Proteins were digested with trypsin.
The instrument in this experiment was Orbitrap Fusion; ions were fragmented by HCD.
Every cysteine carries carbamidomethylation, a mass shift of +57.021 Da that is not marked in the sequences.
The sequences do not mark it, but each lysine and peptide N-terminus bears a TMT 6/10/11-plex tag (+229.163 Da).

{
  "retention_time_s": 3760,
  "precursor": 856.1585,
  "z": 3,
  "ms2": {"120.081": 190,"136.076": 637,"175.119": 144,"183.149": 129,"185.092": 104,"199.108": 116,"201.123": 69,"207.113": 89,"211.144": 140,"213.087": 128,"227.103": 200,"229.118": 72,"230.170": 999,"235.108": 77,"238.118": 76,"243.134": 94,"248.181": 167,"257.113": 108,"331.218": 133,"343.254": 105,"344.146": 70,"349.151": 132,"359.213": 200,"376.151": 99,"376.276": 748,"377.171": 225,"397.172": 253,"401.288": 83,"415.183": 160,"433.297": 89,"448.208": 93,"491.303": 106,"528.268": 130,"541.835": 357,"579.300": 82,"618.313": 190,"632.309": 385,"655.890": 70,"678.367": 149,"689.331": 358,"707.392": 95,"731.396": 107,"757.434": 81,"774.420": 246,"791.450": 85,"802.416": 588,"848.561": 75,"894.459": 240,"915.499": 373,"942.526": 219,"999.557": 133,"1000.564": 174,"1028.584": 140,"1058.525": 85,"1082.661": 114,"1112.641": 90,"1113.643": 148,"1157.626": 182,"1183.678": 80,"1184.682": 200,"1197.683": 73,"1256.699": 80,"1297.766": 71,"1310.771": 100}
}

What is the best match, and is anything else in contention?
ETGDGIILEVLDAYKDK
Match confidence: 0.99

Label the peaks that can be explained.
imm. Y 136.076, internal EV-CO 201.123, internal AY-CO 207.113, internal EV 229.118, tag ion 230.170, internal AY 235.108, internal LE 243.134, a1 331.218, b1 359.213, y1 376.276, y2 491.303, y5^2 541.835, b4 632.309, y7^2 655.890, b5 689.331, internal DAYK 707.392, a6 774.420, b6 802.416, y3 848.561, b7 915.499, b8 1028.584, y5 1082.661, b9 1157.626, y6 1197.683, b10 1256.699, y7 1310.771

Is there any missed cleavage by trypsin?
The peptide has 1, after K15.

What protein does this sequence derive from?
Protein piccolo (Pclo, Q9JKS6), residues 2252 to 2268.

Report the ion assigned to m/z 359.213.
Ion b1 is the peak at m/z 359.213: the first residue (E), charge 1+.

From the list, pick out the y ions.
y1, y2, y3, y5, y6 and y7.